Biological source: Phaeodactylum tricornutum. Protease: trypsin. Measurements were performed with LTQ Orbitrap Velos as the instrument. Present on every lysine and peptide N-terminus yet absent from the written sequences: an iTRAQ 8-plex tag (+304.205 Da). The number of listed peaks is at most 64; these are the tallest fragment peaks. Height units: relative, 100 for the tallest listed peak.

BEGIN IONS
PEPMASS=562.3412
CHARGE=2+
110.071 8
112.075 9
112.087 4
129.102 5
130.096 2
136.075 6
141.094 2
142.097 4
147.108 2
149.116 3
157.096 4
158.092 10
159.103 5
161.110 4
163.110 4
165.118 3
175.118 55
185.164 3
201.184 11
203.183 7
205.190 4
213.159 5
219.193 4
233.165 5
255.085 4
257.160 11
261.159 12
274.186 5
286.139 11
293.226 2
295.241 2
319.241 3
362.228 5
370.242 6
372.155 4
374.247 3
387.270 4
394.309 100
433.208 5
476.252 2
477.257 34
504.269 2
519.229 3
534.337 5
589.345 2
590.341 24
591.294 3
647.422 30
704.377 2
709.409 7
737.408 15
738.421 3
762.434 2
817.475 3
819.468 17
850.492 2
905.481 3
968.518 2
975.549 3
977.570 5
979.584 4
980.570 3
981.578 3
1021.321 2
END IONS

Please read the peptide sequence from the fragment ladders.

The precursor, m/z 562.3412 with charge state 2+, has neutral mass 1122.668 Da.

y ions in order from the C-terminus, measured from water plus a proton (19.018):
y1 175.118: +156.100 = R
y2 274.186: +99.068 = V
y3 387.270: +113.084 = L/I
y4 534.337: +147.067 = F
y5 647.422: +113.085 = L/I
Final y -> MH+: 476.25 = possibly D + G, after taking off the terminal +304.21

b ladder from the N-terminus, baseline proton = 1.007:
b1 362.228: +361.221 = G with the terminal +304.21
b2 477.257: +115.029 = D
b3 590.341: +113.084 = L/I
b4 737.408: +147.067 = F
b5 850.492: +113.084 = L/I
Beyond the last b ion, up to the whole peptide (MH+, less water): 255.17 = possibly R + V

The matching sequence is GDLFLVR, which has a calculated mass of 1122.670 Da. Caveat: nothing in these steps tells L from I.

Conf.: confident, 99%
Fragment ions: imm R-NH3 (112.087) | y1-NH3 (158.092) | y1 (175.118) | y2-NH3 (257.160) | y2 (274.186) | b1 (362.228) | y3-NH3 (370.242) | y3 (387.270) | b2 (477.257) | y4 (534.337) | b3 (590.341) | y5 (647.422) | b4 (737.408) | b5 (850.492)